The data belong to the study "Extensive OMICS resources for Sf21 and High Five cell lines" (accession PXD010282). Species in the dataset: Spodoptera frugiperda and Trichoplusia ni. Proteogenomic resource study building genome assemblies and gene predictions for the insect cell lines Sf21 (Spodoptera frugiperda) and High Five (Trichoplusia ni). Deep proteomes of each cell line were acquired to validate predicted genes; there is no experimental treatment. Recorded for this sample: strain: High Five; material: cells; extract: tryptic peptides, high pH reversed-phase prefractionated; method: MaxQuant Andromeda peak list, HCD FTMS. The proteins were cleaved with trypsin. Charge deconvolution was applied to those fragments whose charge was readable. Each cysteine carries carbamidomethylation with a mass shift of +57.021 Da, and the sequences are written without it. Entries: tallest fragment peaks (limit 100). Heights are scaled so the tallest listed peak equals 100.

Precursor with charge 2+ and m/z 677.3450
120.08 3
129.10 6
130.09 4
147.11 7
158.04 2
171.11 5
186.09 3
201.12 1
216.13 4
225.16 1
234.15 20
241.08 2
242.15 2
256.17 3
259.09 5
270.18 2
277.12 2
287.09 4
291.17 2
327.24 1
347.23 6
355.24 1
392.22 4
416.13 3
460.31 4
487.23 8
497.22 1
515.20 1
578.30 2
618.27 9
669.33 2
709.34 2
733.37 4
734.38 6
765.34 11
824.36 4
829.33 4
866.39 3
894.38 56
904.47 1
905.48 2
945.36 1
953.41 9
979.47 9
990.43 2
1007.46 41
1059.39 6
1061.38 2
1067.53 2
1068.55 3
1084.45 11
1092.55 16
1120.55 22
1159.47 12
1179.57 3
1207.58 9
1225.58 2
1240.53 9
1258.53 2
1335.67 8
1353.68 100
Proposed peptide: RGSADMFELLSK (confidence 99%)
Modified residues: none | Calculated monoisotopic mass: 1352.6758 Da | Share of listed intensity explained: 71% | Bonds covered: 7 of 11 | Source protein: DNA replication licensing factor MCM3 (LOC113493407, A0A7E5VFW3) | Position in protein: 288-299 | Protein's organism: Trichoplusia ni | Order not shown by the fragments: R1-D5
Fragment matches:
120.08  imm(F)
129.10  y1-H2O
130.09  y1-NH3
147.11  y1
201.12  internal LS
216.13  y2-H2O
234.15  y2
277.12  internal FE
347.23  y3
460.31  y4
487.23  b5
618.27  b6
765.34  b7
894.38  b8
979.47  a9
990.43  b9-NH3
1007.46  b9
1092.55  a10
1120.55  b10
1179.57  y11-H2O
1207.58  b11
1353.68  prec